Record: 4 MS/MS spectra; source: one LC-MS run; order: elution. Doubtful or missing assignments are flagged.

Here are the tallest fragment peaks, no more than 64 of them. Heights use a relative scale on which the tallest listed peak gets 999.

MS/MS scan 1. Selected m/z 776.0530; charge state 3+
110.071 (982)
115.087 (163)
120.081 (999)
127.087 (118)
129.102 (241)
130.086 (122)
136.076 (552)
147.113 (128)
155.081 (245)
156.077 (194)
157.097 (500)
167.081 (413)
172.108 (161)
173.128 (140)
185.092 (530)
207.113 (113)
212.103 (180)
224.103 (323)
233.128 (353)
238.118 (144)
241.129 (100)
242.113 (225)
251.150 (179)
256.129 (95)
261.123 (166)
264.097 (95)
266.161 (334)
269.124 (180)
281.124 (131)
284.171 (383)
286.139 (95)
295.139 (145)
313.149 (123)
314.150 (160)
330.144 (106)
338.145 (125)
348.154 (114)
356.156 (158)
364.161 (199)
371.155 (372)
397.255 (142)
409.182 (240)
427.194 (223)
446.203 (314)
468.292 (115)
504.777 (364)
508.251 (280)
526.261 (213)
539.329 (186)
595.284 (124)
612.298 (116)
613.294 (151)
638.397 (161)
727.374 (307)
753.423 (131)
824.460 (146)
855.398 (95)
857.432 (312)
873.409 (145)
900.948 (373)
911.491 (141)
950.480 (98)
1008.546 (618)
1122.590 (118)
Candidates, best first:
1. GGPGSAVSPYPSFNVSS[Dehydrated]DVAALHK, probability 40%
2. GGPGSAVSPYPSFNVS[Dehydrated]SDVAALHK, probability 40%
These differ only in where the modification sits.
Observed mass: 2325.137 Da
Assigned peaks under the best match: y1 147.11 | y2 284.17 | y3 397.26 | y4 468.29 | y5 539.33 | y6 638.40 | y7 753.42 | y10 1008.55 | y10^2+ 504.78 | y11 1122.59 | y14^2+ 727.37 | y16^2+ 857.43 | y17^2+ 900.95 | y18^2+ 950.48 | b3 212.10 | b4 269.12 | b5 356.16 | b6 427.19 | b7 526.26 | b8 613.29 | b10 873.41 | y1-H2O 129.10 | y1-NH3 130.09 | y2-H2O 266.16 | b5-H2O 338.15 | b6-H2O 409.18 | b7-H2O 508.25 | b8-H2O 595.28 | b10-H2O 855.40 | a4 241.13 | internal-GP-CO 127.09 | internal-GP 155.08 | internal-SP-CO 157.10 | internal-SP-H2O 167.08 | internal-SP 185.09 | internal-PGS-H2O 224.10 | internal-PY-CO 233.13 | internal-VSS[Dehydrated]-H2O 238.12 | internal-PGS 242.11 | internal-LH 251.15 | internal-VSS[Dehydrated] 256.13 | internal-PY 261.12 | internal-DVA 286.14 | internal-PGSA 313.15 | internal-SPY-H2O 330.14 | internal-SPY 348.15 | internal-VSS[Dehydrated]D 371.16 | internal-PSFN 446.20 | immonium H 110.07 | immonium F 120.08 | immonium Y 136.08

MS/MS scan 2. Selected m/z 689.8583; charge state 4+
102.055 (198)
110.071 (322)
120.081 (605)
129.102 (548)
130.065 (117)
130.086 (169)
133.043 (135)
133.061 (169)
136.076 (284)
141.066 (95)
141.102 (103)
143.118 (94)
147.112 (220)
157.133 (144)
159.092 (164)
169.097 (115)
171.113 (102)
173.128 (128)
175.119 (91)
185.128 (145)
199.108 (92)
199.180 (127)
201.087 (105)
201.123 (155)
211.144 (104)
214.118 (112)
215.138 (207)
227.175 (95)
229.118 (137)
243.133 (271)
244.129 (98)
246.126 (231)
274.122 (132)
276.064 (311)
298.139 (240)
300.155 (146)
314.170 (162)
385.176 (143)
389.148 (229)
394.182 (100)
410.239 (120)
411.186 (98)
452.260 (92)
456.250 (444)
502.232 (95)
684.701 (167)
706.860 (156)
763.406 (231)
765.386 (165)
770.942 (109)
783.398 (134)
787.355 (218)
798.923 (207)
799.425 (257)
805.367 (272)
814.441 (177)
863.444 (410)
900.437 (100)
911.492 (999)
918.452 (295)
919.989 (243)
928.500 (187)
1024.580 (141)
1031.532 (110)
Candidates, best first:
1. KDGSASGTTLLEALDC[Carbamidomethyl]ILPPTRPTDK, probability 90%
Observed mass: 2755.404 Da
Assigned peaks: y1 147.11 | y7 814.44 | y8 911.49 | y8^2+ 456.25 | y9 1024.58 | y12^2+ 706.86 | y13^2+ 763.41 | y14^2+ 798.92 | y15^2+ 863.44 | y16^2+ 919.99 | b2 244.13 | b9 805.37 | b10 918.45 | b11 1031.53 | y1-H2O 129.10 | y1-NH3 130.09 | b9-H2O 787.36 | b9-H2O^2+ 394.18 | b10-H2O 900.44 | internal-ALD 300.16 | internal-LEA 314.17 | internal-LDC[Carbamidomethyl] 389.15 | internal-PPTR 452.26 | internal-LDC[Carbamidomethyl]I 502.23 | immonium E 102.06 | immonium C(cam) 133.04 | y14^2+ 13C 799.43

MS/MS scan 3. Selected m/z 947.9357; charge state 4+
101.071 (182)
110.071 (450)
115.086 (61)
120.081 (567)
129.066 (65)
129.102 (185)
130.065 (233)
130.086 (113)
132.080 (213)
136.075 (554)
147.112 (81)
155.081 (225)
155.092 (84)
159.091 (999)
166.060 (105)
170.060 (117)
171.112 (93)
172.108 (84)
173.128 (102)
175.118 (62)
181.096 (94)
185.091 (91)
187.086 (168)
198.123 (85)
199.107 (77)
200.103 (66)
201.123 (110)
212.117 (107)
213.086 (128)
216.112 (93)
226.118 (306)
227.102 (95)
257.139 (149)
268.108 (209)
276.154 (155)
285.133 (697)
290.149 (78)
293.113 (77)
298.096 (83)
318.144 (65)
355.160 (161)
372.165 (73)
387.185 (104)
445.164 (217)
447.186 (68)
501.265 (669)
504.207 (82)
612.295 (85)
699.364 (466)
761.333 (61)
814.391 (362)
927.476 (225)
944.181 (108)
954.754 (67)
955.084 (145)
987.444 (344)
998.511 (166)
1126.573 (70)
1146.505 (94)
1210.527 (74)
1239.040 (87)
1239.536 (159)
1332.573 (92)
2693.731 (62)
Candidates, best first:
1. FHC[Carbamidomethyl]WVESWMTRPDLQPGYEGWQAIDPTPQEK, probability 90%
Observed mass: 3787.714 Da; Peptide ends: one end was not made by the enzyme
Assigned peaks: y1 147.11 | y2 276.15 | y4 501.27 | y6 699.36 | y7 814.39 | y8 927.48 | y9 998.51 | y10 1126.57 | b2 285.13 | b3 445.16 | b15^2+ 987.44 | b19^2+ 1210.53 | b20^2+ 1239.04 | b23^3+ 954.75 | y1-H2O 129.10 | y1-NH3 130.09 | y3-NH3 387.19 | a2 257.14 | internal-PG 155.08 | internal-PT-CO 171.11 | internal-QA-CO 172.11 | internal-PT-H2O 181.10 | internal-PD-CO 185.09 | internal-QP-CO 198.12 | internal-PT 199.11 | internal-QA 200.10 | internal-PD 213.09 | internal-QP 226.12 | internal-YE 293.11 | internal-HC[Carbamidomethyl] 298.10 | internal-PGY 318.14 | internal-PQE 355.16 | internal-GWQ 372.17 | internal-PGYE 447.19 | internal-PGYEG 504.21 | immonium Q 101.07 | immonium H 110.07 | immonium F 120.08 | immonium Y 136.08 | immonium W 159.09 | b23^3+ 13C 955.08 | b20^2+ 13C 1239.54

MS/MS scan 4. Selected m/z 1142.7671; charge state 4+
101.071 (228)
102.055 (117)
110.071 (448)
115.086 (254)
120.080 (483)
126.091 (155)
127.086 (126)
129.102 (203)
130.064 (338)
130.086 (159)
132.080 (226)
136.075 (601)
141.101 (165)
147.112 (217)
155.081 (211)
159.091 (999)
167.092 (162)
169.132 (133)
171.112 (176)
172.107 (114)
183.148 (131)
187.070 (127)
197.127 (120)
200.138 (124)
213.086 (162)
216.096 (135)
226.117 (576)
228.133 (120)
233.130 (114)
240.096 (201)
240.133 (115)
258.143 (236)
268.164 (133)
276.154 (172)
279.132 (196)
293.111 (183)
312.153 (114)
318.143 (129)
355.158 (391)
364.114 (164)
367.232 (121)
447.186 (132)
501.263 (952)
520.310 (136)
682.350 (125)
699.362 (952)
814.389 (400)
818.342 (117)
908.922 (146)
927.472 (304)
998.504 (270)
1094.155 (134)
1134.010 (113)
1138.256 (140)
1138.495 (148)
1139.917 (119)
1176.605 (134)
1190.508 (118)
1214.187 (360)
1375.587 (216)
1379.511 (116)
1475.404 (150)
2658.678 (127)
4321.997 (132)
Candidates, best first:
1. SEM[Oxidation]IWNFHC[Carbamidomethyl]WVESWMTRPDLQPGYEGWQAIDPTPQEK picked at isotope +3, probability 65%
2. SEM[Oxidation]IWNFHC[Carbamidomethyl]WVESWMTRPDLQPGYEGWQ[Deamidated]AIDPTPQEK picked at isotope +2, probability 20%
A deamidated peptide is hard to tell from a heavier isotope of the unmodified one.
Observed mass: 4567.039 Da (M+3 peak)
Assigned peaks under the best match: y1 147.11 | y2 276.15 | y4 501.26 | y6 699.36 | y7 814.39 | y8 927.47 | y9 998.50 | b3 364.11 | b12^2+ 818.34 | b21^2+ 1375.59 | y1-H2O 129.10 | y1-NH3 130.09 | y2-H2O 258.14 | internal-PG-CO 127.09 | internal-PG 155.08 | internal-EG 187.07 | internal-PD 213.09 | internal-QP 226.12 | internal-YE 293.11 | internal-PGY 318.14 | internal-PQE 355.16 | internal-PGYE 447.19 | immonium Q 101.07 | immonium E 102.06 | immonium H 110.07 | immonium F 120.08 | immonium Y 136.08 | immonium W 159.09

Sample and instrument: Peptides were generated by digestion with trypsin. Instrument used: Q Exactive. Fragmentation used: HCD.